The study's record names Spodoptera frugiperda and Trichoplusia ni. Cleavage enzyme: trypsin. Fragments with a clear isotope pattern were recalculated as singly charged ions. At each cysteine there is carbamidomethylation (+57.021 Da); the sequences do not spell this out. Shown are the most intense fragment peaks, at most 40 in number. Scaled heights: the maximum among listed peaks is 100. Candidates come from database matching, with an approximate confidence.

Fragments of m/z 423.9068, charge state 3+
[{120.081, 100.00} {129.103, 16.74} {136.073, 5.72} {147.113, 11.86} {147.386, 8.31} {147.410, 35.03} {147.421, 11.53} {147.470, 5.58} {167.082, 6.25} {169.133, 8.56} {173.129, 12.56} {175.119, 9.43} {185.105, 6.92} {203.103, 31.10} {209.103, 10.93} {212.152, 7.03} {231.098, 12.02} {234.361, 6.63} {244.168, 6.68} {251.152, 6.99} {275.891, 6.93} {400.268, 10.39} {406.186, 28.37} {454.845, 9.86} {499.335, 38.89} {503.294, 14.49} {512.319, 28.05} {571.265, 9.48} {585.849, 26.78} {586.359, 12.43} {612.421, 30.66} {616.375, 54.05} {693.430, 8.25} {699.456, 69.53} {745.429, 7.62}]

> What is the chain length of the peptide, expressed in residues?
12 residues long.

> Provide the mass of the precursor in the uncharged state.
Take the m/z, subtract 1.00728, multiply what remains by 3, and you get 1268.699 Da.

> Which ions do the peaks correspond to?
120.081,imm(F)
129.103,y1-H2O
147.113,y1
209.103,b2
244.168,y2
400.268,y3
406.186,b5-H2O
499.335,y4
571.265,b6
612.421,y5
699.456,y6

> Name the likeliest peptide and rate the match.
HAGSAFSLVRPK (99%)

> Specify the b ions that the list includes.
b2 and b6.

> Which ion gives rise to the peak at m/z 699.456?
m/z 699.456 is identified as y6, representing the last 6 residues (SLVRPK), charge 1+.

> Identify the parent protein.
DNA-binding protein SATB (LOC126910629, A0A9R0DTB9, Spodoptera frugiperda), residues 227 to 238; number of other genes with the same peptide: 2.